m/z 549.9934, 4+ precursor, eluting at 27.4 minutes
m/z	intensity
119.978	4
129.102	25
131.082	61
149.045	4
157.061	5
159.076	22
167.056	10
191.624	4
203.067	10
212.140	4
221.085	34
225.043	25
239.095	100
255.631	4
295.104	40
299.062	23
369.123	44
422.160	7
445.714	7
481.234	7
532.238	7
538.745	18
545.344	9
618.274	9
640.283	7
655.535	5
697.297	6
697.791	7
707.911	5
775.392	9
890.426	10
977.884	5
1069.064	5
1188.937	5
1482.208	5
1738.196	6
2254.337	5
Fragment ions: 129.102 y1-H2O | 131.082 a2 | 159.076 b2 | 445.714 y7++ | 481.234 y8++ | 538.745 y9++ | 545.344 y4 | 618.274 b6 | 697.297 y12++ | 775.392 y6 | 890.426 y7
Peptide matches:
- SASEKDVSDSDDADDDERLK	probable, 90%
PTMs: none; Theoretical neutral mass: 2195.9302 Da; Matched intensity: 33%; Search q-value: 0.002; Precursor neutral mass: 2195.944 Da

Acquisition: The sample was obtained from Caenorhabditis elegans. Experimental condition: material: embryo extract; genotype: endogenous GFP-tagged BUB-1; treatment: GFP nanobody pull-down. Proteins were cut into peptides with trypsin. The data come from Q Exactive Plus.